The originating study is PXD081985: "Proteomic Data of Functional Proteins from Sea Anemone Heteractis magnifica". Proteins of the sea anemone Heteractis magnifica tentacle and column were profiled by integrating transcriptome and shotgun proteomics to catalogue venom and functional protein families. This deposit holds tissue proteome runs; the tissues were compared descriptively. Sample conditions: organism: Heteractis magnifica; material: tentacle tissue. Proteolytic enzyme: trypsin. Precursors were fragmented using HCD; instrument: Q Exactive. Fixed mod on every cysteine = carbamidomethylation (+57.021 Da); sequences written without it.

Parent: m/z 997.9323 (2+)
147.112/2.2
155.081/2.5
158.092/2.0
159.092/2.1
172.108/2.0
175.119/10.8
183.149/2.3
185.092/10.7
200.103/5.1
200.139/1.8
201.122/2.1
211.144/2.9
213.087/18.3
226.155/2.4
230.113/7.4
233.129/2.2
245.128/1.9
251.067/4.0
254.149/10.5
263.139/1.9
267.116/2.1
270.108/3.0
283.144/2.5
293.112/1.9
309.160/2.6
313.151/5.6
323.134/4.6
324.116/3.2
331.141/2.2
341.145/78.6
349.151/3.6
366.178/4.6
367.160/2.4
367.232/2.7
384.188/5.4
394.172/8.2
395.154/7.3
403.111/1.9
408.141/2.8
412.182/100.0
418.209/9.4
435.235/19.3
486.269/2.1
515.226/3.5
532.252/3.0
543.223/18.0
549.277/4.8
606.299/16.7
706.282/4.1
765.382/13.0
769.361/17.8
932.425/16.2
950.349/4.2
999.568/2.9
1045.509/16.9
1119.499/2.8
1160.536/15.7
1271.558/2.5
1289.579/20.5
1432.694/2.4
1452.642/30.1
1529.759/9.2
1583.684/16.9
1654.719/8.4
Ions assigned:
158.092,y1-NH3
172.108,QA-CO internal
175.119,y1
185.092,a2
200.103,QA internal
213.087,b2
293.112,YE internal
313.151,a3
323.134,b3-H2O
324.116,b3-NH3
331.141,QAM internal
341.145,b3
384.188,a4
394.172,b4-H2O
395.154,b4-NH3
408.141,YED internal
412.182,b4
418.209,y3-NH3
435.235,y3
515.226,a5
532.252,y4-NH3
543.223,b5
549.277,y4
606.299,y5
706.282,b6
769.361,y6
932.425,y7
950.349,b8
1045.509,y8
1160.536,y9
1271.558,y10-H2O
1289.579,y10
1452.642,y11
1583.684,y12
1654.719,y13
Best match: (+26)-ADQAMYEDLYYGNPYR (confidence 0.85)
Calculated monoisotopic mass: 1993.8516 Da
Mass error: -0.8 ppm
Share of listed intensity explained: 83%
Backbone bonds with an ion: 13 of 15
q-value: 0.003
Precursor neutral mass: 1993.850 Da